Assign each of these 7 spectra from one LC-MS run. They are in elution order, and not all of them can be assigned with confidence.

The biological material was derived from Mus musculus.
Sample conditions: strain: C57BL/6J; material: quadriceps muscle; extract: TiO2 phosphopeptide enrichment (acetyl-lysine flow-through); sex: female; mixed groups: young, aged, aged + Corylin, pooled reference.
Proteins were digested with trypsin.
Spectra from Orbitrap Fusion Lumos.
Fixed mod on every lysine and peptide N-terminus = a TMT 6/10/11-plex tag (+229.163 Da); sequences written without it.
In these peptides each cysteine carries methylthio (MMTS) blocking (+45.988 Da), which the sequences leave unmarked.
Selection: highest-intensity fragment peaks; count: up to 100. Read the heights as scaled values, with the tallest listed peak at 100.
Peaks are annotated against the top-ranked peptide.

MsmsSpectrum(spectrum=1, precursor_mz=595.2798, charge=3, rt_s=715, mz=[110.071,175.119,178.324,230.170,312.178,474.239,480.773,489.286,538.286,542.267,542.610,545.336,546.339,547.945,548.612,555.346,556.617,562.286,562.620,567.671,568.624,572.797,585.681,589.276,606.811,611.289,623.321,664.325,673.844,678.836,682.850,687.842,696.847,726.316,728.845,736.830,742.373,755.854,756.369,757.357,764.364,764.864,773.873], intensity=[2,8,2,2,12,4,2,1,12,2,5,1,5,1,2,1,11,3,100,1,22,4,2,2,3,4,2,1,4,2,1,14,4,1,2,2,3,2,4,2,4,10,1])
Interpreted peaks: 562.62 precursor-H3PO4+++, 687.84 b8-H3PO4++, 312.18 y2+, 538.29 b5++, 175.12 y1+, 756.37 b9-H3PO4++, 572.80 b6-H3PO4++, 611.29 y5-H3PO4+, 474.24 b2+, 606.81 y8-H3PO4++, 230.17 intact tag, 542.27 y4+, 480.77 b4++, 110.07 imm H, 623.32 b7-H3PO4++, 589.28 precursor-H2O+++, 736.83 b8++, 726.32 y6-H3PO4+, 664.33 y9-H3PO4++
Matches:
1) EDKEDS(+79.97)TEHR	very high, 99%
Modified residues: phosphorylation on S6
Matched intensity: 67%
From protein: Histidine-rich calcium-binding protein (Hrc, Q9WVE4)
Position in protein: 300-309

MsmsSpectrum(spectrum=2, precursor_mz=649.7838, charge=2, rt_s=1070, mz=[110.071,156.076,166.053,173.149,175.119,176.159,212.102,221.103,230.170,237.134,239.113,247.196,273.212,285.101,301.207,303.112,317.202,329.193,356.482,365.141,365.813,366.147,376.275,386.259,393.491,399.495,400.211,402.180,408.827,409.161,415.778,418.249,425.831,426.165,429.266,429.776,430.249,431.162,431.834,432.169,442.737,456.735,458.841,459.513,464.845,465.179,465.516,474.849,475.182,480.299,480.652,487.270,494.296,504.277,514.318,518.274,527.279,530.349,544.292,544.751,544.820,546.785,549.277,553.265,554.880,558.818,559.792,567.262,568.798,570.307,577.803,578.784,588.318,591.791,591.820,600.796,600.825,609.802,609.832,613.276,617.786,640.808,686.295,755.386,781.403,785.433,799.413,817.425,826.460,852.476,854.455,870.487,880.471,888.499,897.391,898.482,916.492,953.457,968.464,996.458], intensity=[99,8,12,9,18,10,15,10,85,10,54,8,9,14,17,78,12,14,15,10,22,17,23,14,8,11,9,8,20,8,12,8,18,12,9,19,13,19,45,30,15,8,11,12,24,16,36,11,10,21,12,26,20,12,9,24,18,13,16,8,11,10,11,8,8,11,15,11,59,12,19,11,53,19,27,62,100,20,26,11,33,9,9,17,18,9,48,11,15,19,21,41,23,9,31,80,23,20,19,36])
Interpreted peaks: 110.07 imm H, 230.17 intact tag, 898.48 b7-H3PO4+, 303.11 y2+, 600.80 precursor-H3PO4++, 239.11 y2-CH4SO+, 588.32 b4-H3PO4+, 799.41 b6-H3PO4+, 996.46 b7+, 617.79 precursor-CH4SO++, 897.39 b6+, 487.27 b3-H3PO4+, 518.27 b8-H3PO4++, 968.46 a7+, 285.10 y2-H2O+, 317.20 b1+, 166.05 y1+, 549.28 y5-CH4SO+, 613.28 y5+, 567.26 b8++, 686.30 b4+, 402.18 y3+, 418.25 b2+
Matches:
1) STS(+79.97)TPNVHM(+15.99)	moderate, 65%
2) STST(+79.97)PNVHM(+15.99)	very low, 35%
The peaks do not settle the modification site.

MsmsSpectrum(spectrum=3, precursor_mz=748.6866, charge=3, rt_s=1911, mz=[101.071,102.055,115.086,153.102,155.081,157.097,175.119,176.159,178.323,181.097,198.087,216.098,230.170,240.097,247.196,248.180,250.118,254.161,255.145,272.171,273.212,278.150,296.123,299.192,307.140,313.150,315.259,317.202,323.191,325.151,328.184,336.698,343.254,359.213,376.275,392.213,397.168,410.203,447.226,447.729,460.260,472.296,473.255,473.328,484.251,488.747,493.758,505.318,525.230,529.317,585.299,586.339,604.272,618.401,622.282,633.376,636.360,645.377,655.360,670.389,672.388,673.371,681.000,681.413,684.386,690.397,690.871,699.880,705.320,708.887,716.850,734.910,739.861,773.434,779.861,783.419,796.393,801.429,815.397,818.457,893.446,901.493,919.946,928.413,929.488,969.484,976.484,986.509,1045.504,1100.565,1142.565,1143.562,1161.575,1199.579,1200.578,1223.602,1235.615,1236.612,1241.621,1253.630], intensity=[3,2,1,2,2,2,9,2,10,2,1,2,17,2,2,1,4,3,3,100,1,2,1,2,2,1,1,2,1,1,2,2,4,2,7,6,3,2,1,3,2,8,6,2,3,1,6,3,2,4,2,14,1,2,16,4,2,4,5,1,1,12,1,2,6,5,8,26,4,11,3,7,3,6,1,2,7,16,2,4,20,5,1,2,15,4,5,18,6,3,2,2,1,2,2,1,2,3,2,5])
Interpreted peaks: 272.17 y2+, 893.45 y8+, 986.51 b8+, 230.17 intact tag, 622.28 int PPNTPD, 801.43 b6+, 929.49 b7+, 586.34 b4+, 673.37 b5+, 175.12 y1+, 472.30 b2+, 796.39 y7+, 773.43 a6+, 976.48 y9-H3PO4+, 901.49 a7+, 1253.63 b11-H3PO4+, 655.36 b5-H2O+, 529.32 b3+, 645.38 a5+, 969.48 b8-NH3+, 343.25 b1+, 255.15 y2-NH3+, 101.07 imm Q, 484.25 y4+, 254.16 y2-H2O+, 783.42 b6-H2O+, 410.20 int PPNT, 155.08 int GP, 525.23 int PNTPD, 216.10 int SQ, 585.30 y5+, 102.06 imm E, 198.09 int SQ-H2O, 447.23 y8++, 313.15 int PNT, 315.26 a1+, 488.75 y9-H3PO4++
Matches:
1) LEGGSQQGPST(+79.97)PPNTPDPR	high, 95%
Modified residues: phosphorylation on T11
Matched intensity: 61%
From protein: Myozenin-2 (Myoz2, Q9JJW5)
Position in protein: 97-115

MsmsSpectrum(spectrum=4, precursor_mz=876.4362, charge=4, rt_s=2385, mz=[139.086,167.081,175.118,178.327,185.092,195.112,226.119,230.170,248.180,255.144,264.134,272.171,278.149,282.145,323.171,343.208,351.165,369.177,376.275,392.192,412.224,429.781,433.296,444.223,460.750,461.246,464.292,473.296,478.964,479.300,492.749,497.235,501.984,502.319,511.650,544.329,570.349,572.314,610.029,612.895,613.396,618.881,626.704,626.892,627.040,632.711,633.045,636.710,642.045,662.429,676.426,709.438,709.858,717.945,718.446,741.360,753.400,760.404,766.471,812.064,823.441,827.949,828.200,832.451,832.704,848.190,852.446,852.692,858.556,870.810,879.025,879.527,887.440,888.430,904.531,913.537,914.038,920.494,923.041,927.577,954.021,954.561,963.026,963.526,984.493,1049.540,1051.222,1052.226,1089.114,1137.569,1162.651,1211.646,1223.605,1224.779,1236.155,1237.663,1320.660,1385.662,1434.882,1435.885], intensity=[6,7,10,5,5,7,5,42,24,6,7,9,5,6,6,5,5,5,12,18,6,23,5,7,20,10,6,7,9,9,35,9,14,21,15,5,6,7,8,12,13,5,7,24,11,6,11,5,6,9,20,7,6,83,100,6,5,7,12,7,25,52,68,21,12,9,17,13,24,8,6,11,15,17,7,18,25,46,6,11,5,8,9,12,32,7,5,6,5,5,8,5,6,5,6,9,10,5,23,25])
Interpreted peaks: 718.45 b9-H3PO4++ M+1, 717.95 b9-H3PO4++, 920.49 y9-CH4SO+, 230.17 intact tag, 492.75 y9++, 984.49 y9+, 823.44 y8-CH4SO+, 1435.89 b9-H3PO4+ M+1, 626.89 b7++, 858.56 b3+, 1434.88 b9-H3PO4+, 429.78 b3++, 460.75 y9-CH4SO++, 676.43 b8++, 887.44 y8+, 766.47 b10-H3PO4++, 927.58 b4-H2O+, 879.53 b12-H3PO4++ M+1, 175.12 y1+, 272.17 y2+, 497.24 int PPSSQ, 473.30 b4++, 572.31 y5+, 444.22 y8++, 264.13 int SPP-H2O, 323.17 int PPQ, 879.03 b12-H3PO4++, 282.15 int SPP, 464.29 b4-H2O++, 255.14 y2-NH3+, 412.22 y8-CH4SO++, 570.35 b6++, 278.15 y5-NH3++, 369.18 int PPSS, 343.21 y3+
Matches:
1) RKDSPPLVT(+79.97)PPQS(+79.97)PPSSQPPAM(+15.99)TQAPR with an M+1 precursor	moderate, 75%
2) RKDSPPLVT(+79.97)PPQSPPS(+79.97)SQPPAM(+15.99)TQAPR with an M+1 precursor	very low, 10%
3) RKDSPPLVT(+79.97)PPQSPPSS(+79.97)QPPAM(+15.99)TQAPR with an M+1 precursor	very low, 10%
The peaks do not settle the modification site.
From protein: Smoothelin-like protein 2 (Smtnl2, Q8CI12)
Position in protein: 262-288

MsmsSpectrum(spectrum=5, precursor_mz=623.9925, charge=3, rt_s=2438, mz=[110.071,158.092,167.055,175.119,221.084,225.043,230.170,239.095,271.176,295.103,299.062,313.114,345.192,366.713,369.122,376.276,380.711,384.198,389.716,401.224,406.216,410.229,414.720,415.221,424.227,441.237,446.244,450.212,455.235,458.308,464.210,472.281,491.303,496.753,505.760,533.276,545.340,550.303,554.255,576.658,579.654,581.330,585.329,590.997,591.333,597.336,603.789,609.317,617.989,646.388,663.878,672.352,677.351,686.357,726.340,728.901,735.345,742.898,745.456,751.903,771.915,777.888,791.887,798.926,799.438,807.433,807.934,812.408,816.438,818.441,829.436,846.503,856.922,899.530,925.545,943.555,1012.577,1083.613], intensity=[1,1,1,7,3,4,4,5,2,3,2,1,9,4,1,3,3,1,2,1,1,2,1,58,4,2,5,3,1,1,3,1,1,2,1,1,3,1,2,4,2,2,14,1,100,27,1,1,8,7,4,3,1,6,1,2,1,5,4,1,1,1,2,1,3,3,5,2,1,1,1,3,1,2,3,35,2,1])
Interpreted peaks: 591.33 precursor-H3PO4+++, 415.22 b6-H3PO4++, 943.56 y9+, 617.99 precursor-H2O+++, 175.12 y1+, 646.39 y6+, 686.36 b12-H3PO4++, 742.90 b13-H3PO4++, 446.24 b2+, 745.46 y7+, 663.88 y13-H3PO4++, 230.17 intact tag, 925.55 y9-H2O+, 799.44 b14-H3PO4++, 464.21 b6++, 846.50 y8+, 545.34 y5+, 554.26 b8-H2O++, 791.89 b13++, 271.18 y2-NH3+, 1012.58 y10-H2O+, 726.34 b12-H2O++, 1083.61 y11-H2O+, 472.28 y9++, 458.31 y4+, 158.09 y1-NH3+, 735.35 b12++, 829.44 b6-H3PO4+, 603.79 b9-H2O++
Matches:
1) SQ(+0.98)S(+79.97)RASPTVTSGLLR	high, 90%
Modified residues: deamidation on Q2 and phosphorylation on S3
Matched intensity: 66%
From protein: Leucine-rich repeat flightless-interacting protein 2 (Lrrfip2, A0A668KLE1)
Position in protein: 186-200

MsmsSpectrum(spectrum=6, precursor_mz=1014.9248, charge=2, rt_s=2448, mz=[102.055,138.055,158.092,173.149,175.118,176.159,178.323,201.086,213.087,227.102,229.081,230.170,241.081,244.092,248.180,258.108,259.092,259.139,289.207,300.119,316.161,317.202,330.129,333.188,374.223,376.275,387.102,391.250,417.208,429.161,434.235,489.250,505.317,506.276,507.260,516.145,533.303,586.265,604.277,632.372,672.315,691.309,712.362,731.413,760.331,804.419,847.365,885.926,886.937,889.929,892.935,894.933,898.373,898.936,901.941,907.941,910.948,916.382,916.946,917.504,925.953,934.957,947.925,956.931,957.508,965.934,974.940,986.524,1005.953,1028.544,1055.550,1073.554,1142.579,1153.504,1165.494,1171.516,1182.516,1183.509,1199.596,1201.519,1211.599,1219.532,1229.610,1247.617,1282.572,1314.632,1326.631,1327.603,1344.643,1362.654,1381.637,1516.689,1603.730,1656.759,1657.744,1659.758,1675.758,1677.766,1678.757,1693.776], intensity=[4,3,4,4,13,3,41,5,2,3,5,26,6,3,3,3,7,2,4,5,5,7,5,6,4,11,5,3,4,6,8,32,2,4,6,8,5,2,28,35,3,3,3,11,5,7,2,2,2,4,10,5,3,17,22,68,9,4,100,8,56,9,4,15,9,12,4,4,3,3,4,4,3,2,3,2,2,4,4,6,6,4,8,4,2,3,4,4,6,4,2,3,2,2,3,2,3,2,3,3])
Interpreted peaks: 632.37 y6+, 489.25 b3+, 604.28 b4+, 230.17 intact tag, 175.12 y1+, 965.93 precursor-H3PO4++, 434.24 y4+, 917.50 y9+, 804.42 y8+, 317.20 b1+, 333.19 y3+, 533.30 y5+, 760.33 b6-H3PO4+, 316.16 y3-NH3+, 986.52 y10-H2O+, 417.21 y4-NH3+, 1073.55 y11-H3PO4+, 289.21 a1+, 374.22 b2+, 158.09 y1-NH3+, 586.27 y11++, 259.14 y2-NH3+
Matches:
1) SGDN(+0.98)S(+79.97)SS(+79.97)SLGDVVTGTR	moderate, 70%
2) SGDNS(+79.97)SSS(+79.97)LGDVVTGTR with an M+1 precursor	very low, 10%
3) SGDNSS(+79.97)SS(+79.97)LGDVVTGTR with an M+1 precursor	very low, 5%
From protein: Voltage-dependent L-type calcium channel subunit beta-1 (Cacnb1, Q8R3Z5)
Position in protein: 186-202

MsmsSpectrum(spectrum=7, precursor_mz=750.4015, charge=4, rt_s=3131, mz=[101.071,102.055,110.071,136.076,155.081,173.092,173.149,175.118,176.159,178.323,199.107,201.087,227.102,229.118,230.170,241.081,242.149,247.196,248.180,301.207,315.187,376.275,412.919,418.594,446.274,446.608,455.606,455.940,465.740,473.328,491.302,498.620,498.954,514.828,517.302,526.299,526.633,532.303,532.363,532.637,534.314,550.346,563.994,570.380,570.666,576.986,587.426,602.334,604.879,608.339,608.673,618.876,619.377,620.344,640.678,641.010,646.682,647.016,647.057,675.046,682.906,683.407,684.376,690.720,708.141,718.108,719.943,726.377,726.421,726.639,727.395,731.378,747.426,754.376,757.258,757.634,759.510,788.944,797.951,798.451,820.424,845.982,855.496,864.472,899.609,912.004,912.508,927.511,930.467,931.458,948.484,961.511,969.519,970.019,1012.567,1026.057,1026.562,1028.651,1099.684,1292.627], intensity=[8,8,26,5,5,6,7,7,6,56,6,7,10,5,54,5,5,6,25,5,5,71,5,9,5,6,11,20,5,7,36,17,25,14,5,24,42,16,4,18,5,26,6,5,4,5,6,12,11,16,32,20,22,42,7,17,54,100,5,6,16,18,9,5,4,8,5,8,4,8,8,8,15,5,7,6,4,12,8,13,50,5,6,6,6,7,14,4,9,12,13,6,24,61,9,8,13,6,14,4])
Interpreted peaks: 647.02 b13+++ M+1, 376.28 y1+, 646.68 b13+++, 230.17 intact tag, 820.42 y5+, 620.34 y3+, 491.30 y2+, 608.67 b12+++ M+1, 110.07 imm H, 550.35 b6++, 498.95 b9+++ M+1, 969.52 b13++, 619.38 b7++ M+1, 618.88 b7++, 532.64 b10+++ M+1, 683.41 b8++ M+1, 498.62 b9+++, 608.34 b12+++, 532.30 b10+++, 682.91 b8++, 747.43 b9++, 514.83 b5++, 1099.68 b6+, 912.51 b12++ M+1, 948.48 y6+, 798.45 b10++ M+1, 1026.56 b14++ M+1, 788.94 b10-H2O++, 931.46 y6-NH3+, 602.33 y3-H2O+, 455.61 b8+++, 684.38 b14+++, 930.47 y6-H2O+, 797.95 b10++, 102.06 imm E, 101.07 imm Q, 731.38 y4-H2O+, 1026.06 b14++, 201.09 int EA, 912.00 b12++, 899.61 b4+, 173.09 int EA-CO, 587.43 b1+, 1028.65 b5+, 845.98 b11-NH3++, 465.74 y6-H2O++, 242.15 int LQ, 229.12 int LD, 412.92 b7+++
Matches:
1) KALQEAHQQ(+0.98)TLDDLQAEEDK	moderate, 80%
2) KALQEAHQ(+0.98)QTLDDLQAEEDK	very low, 20%
The peaks do not settle the modification site.